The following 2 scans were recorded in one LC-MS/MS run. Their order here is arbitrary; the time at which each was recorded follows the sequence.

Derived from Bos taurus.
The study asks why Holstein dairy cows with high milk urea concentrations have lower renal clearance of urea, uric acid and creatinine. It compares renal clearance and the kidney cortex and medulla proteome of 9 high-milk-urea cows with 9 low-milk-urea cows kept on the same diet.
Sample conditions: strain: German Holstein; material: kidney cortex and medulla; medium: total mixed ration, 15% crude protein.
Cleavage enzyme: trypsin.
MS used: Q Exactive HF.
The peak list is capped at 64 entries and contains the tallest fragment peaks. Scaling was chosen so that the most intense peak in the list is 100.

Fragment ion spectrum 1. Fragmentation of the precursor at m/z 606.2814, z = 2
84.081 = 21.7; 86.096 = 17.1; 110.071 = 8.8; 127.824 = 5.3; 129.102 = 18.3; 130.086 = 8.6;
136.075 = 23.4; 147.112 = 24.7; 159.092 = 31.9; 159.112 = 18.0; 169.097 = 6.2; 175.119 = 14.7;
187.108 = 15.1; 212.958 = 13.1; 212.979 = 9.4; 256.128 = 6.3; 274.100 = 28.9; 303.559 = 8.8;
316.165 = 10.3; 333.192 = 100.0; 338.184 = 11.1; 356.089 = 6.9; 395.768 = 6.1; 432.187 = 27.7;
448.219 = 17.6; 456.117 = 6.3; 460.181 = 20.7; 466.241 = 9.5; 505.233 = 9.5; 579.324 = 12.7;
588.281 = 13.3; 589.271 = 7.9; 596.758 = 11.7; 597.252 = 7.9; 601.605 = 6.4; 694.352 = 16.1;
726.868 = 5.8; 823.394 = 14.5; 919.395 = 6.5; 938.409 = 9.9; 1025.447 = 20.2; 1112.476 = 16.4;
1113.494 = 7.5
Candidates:
- VSSDEDIQYR | very strong
Peak identities:
  86.096 L/I immonium
  136.075 Y immonium
  159.112 a2
  169.097 b2-18
  175.119 y1
  187.108 b2
  256.128 b3-18
  338.184 y2
  466.241 y3
  579.324 y4
  694.352 y5
  823.394 y6
  1025.447 y8
  1112.476 y9
RT (min): 23.9

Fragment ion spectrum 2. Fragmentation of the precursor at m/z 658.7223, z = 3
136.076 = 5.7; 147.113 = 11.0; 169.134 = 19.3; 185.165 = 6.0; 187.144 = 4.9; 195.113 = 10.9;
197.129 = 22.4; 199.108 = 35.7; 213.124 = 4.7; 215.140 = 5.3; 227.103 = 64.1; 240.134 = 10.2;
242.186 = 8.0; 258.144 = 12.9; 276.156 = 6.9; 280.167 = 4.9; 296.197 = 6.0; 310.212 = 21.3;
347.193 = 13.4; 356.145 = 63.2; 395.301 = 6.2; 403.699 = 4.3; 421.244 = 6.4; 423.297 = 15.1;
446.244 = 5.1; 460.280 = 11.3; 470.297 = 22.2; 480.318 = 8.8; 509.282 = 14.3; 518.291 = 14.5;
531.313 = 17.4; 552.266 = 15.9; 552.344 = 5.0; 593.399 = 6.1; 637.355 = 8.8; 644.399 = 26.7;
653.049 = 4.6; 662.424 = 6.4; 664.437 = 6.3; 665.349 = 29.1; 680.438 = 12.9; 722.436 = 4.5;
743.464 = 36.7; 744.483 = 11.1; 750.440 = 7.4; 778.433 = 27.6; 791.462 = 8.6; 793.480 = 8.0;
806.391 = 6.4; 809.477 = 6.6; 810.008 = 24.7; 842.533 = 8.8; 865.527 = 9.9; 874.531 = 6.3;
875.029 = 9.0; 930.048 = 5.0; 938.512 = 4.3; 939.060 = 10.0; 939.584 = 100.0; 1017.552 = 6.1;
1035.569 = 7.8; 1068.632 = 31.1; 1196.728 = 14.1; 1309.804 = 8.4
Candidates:
- PEEPVLLKEPVVLALAEK | very strong
Peak identities:
  147.113 y1
  169.134 PV-28 internal
  197.129 PV internal
  199.108 a2
  227.103 b2
  242.186 LK internal
  258.144 y2-18
  276.156 y2
  296.197 PVV internal
  310.212 PVL internal
  347.193 y3
  356.145 b3
  423.297 PVLL internal
  460.280 y4
  470.297 y9(2+)
  480.318 PVVLA internal
  509.282 b9-18(2+)
  518.291 b9(2+)
  531.313 y5
  552.266 b5
  593.399 PVVLAL internal
  637.355 a6
  644.399 y6
  653.049 p-17(3+)
  665.349 b6
  680.438 PVLLKE internal
  722.436 b13(2+)
  743.464 y7
  750.440 a7
  778.433 b7
  810.008 y15(2+)
  842.533 y8
  865.527 y16-18(2+)
  874.531 y16(2+)
  875.029 y16(2+)+i
  930.048 y17-18(2+)
  939.060 y17(2+)
  939.584 y9
  1017.552 b9-18
  1035.569 b9
  1068.632 y10
  1196.728 y11
  1309.804 y12
RT (min): 70.7